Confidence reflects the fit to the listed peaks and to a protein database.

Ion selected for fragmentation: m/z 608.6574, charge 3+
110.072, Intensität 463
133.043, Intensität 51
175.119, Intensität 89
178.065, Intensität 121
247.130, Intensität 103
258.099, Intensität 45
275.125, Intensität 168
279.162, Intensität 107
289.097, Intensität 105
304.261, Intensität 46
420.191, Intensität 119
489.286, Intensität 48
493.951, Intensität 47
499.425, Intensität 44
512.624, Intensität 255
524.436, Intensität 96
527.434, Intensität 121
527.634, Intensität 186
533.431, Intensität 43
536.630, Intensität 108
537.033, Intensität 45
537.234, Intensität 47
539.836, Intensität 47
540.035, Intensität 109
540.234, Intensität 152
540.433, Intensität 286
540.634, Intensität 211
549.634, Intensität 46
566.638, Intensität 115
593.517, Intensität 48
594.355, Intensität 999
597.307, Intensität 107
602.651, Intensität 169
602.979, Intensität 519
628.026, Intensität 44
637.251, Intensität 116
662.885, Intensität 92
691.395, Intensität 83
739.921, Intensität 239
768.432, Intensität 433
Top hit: C[Carbamidomethyl]QGPGHPLPGQRPAPVR
Confidence: strong, 90%
Formula: C78H126N28O21S
Theoretical neutral mass: 1822.9373 Da
Bond coverage: 7 of 16
Explained peaks: y11^2+ = 594.36; p-NH3^3+ = 602.98; immonium H = 110.07; y15^2+ = 768.43; y15^3+ = 512.62; y14^2+ = 739.92; p-H2O^3+ = 602.65; b6 = 637.25; b2 = 289.10; y12^2+ = 662.89; y1 = 175.12; y13^2+ = 691.40; a1 = 133.04; y9^2+ = 489.29

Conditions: The sample material stems from Homo sapiens. Conditions of this sample: strain: U2OS; material: cells; method: Q Exactive HF; fraction: F6. The enzyme used for digestion was trypsin. MS/MS fragmentation: HCD.